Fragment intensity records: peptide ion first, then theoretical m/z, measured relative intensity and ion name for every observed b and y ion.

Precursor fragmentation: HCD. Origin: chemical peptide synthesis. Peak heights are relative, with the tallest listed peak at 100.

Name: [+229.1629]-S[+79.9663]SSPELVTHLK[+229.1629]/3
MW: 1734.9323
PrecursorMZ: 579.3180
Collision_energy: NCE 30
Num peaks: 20
313.7130 70 y3 2+
364.2368 66 y4 2+
376.2757 98 y1
397.1686 7 b1
413.7710 17 y5 2+
470.3131 24 y6 2+
489.3598 100 y2
571.2326 18 b3
583.3608 13 y8 2+
624.2972 22 b9 2+
626.4187 65 y3
626.8768 2 y9 2+
670.3928 6 y10 2+
680.8392 13 b10 2+
727.4664 48 y4
797.3280 45 b5
826.5348 7 y5
910.4120 37 b6
1009.4805 15 b7
1110.5282 2 b8

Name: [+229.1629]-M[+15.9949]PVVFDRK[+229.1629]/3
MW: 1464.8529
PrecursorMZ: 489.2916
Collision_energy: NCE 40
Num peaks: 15
266.6920 79 y2 2+
324.2055 5 y3 2+
376.2757 40 y1
377.2056 19 b1
397.7397 5 y4 2+
447.2740 4 y5 2+
474.2584 2 b2
496.8082 4 y6 2+
532.3768 8 y2
545.3345 100 y7 2+
573.3268 12 b3
672.3952 4 b4
794.4722 7 y4
893.5406 7 y5
992.6090 3 y6

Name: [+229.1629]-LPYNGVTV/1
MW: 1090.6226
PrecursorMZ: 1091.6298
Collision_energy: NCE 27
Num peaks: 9
343.2543 76 b1
440.3070 4 b2
489.2667 2 y5
603.3704 16 b3
717.4133 26 b4
749.3828 100 y7
774.4348 18 b5
873.5032 58 b6
974.5508 25 b7

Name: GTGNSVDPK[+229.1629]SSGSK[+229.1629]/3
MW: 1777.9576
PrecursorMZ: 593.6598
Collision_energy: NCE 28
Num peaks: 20
159.0764 3 b2
330.1408 4 b4
376.2757 1 y1
417.1729 3 b5
463.3078 3 y2
516.2413 2 b6
520.3292 11 y3
526.3292 4 y6 2+
543.2931 2 b9 2+
574.8556 100 y7 2+
586.8091 1 b10 2+
607.3613 6 y4
630.3251 2 b11 2+
631.2682 5 b7
632.3691 65 y8 2+
681.9033 23 y9 2+
694.3933 7 y5
725.4193 20 y10 2+
782.4408 3 y11 2+
810.9515 6 y12 2+

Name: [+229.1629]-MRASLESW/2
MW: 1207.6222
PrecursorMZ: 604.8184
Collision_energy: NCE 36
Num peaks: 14
205.0972 67 y1
292.1292 58 y2
338.1941 16 b4 2+
361.2107 6 b1
394.7361 11 b5 2+
459.2574 100 b6 2+
502.7735 50 b7 2+
517.3118 7 b2
588.3489 2 b3
675.3809 10 b4
788.4650 13 b5
848.4261 8 y7
917.5076 42 b6
1004.5396 15 b7

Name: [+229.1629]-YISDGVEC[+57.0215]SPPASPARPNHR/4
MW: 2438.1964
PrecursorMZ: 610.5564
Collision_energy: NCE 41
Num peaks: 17
175.1190 37 y1
393.2336 45 b1
424.2359 4 y7 2+
467.7519 3 y8 2+
503.2705 8 y9 2+
506.3176 28 b2
523.2736 21 y4
551.7969 40 y10 2+
593.3496 14 b3
600.3232 33 y11 2+
643.8392 11 y12 2+
708.3766 72 b4
723.8546 6 y13 2+
765.3980 100 b5
864.4664 20 b6
993.5090 9 b7
1102.5864 5 y10

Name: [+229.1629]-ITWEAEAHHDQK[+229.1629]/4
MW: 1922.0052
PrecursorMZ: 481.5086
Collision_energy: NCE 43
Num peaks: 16
343.2543 79 b1
376.2757 32 y1
378.7137 55 y4 2+
444.3019 100 b2
447.2432 21 y5 2+
482.7617 8 y6 2+
504.3343 57 y2
547.2830 3 y7 2+
582.8016 9 y8 2+
619.3613 51 y3
630.3813 27 b3
647.3229 2 y9 2+
756.4202 30 y4
759.4238 11 b4
830.4610 2 b5
893.4791 2 y5

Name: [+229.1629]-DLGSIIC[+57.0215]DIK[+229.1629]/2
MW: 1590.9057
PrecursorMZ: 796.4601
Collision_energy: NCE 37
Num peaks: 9
345.1971 100 b1
376.2757 72 y1
458.2812 22 b2
489.3598 77 y2
515.3027 30 b3
602.3347 79 b4
604.3867 14 y3
715.4188 37 b5
764.4174 24 y4

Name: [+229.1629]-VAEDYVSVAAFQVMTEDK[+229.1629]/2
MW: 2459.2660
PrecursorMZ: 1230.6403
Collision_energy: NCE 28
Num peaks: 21
329.2386 23 b1
376.2757 100 y1
400.2757 10 b2
491.3027 13 y2
529.3184 19 b3
644.3453 64 b4
721.3929 17 y4
807.4086 27 b5
852.4334 28 y5
906.4770 70 b6
951.5018 17 y6
993.5090 15 b7
1079.5604 16 y7
1092.5775 29 b8
1163.6146 32 b9
1226.6288 26 y8
1234.6517 29 b10
1368.7031 48 y10
1381.7201 14 b11
1554.8035 31 y12
1608.8470 14 b13

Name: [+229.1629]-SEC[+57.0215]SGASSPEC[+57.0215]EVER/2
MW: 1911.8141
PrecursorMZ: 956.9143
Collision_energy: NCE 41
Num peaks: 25
175.1190 100 y1
304.1616 13 y2
317.2022 43 b1
403.2299 37 y3
446.2448 46 b2
532.2725 10 y4
606.2755 30 b3
692.3032 42 y5
693.3075 26 b4
750.3290 48 b5
821.3661 53 b6
908.3981 44 b7
918.3986 33 y7
995.4301 46 b8
1005.4306 14 y8
1092.4829 15 b9
1163.4998 8 y10
1220.5212 16 y11
1221.5255 19 b10
1307.5532 14 y12
1381.5562 3 b11
1467.5839 13 y13
1510.5988 4 b12
1596.6265 5 y14
1738.7097 4 b14

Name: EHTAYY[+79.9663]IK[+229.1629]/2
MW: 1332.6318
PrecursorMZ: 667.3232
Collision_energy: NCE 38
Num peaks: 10
267.1088 100 b2
368.1565 17 b3
376.2757 95 y1
439.1936 8 b4
448.2300 10 y4 2+
489.3598 37 y2
732.3895 38 y3
895.4528 49 y4
966.4899 46 y5
1067.5376 33 y6

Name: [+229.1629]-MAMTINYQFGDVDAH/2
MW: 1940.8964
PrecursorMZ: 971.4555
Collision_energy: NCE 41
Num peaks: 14
156.0768 100 y1
227.1139 28 y2
342.1408 14 y3
361.2107 30 b1
432.2478 40 b2
441.2092 4 y4
563.2883 43 b3
613.2576 2 y6
664.3360 60 b4
777.4200 23 b5
891.4630 39 b6
1054.5262 9 b7
1182.5848 4 b8
1329.6533 1 b9

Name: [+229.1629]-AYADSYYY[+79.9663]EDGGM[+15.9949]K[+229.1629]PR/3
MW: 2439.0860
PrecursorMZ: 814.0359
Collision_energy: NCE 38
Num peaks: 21
175.1190 23 y1
272.1717 48 y2
301.2073 51 b1
315.2184 14 y3 2+
417.2469 5 y5 2+
445.7576 88 y6 2+
464.2707 31 b2
503.2711 18 y7 2+
535.3077 28 b3
567.7924 3 y8 2+
629.4296 5 y3
650.3347 100 b4
737.3668 59 b5
890.5079 4 y6
895.8865 3 y12 2+
900.4301 57 b6
1005.5349 4 y7
1063.4934 30 b7
1306.5231 7 b8
1435.5657 6 b9
1550.5925 20 b10